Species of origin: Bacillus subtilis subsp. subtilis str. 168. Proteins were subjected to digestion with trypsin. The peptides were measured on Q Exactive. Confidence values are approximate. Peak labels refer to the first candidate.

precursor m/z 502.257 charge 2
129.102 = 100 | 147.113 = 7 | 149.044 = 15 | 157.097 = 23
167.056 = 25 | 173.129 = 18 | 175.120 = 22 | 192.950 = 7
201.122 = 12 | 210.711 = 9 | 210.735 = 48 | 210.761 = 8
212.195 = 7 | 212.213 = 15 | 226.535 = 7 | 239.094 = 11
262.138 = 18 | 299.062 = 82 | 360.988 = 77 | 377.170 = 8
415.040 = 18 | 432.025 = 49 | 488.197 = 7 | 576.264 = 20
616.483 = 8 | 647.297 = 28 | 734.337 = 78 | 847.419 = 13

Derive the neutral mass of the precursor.
It is 1002.499 Da, since (m/z − 1.00728) × 2 gives that value.

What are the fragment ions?
147.113 y1 +K, 262.138 y2 +D, 377.170 y3 +D, 576.264 y5 +AQ, 647.297 y6 +A, 734.337 y7 +S, 847.419 y8 +I, 157.097 b2 +GV, 488.197 y4-NH3, 129.102 a2, 173.129 int. IS-CO, 201.122 int. IS

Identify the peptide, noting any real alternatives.
GVISAAQDDK, very strong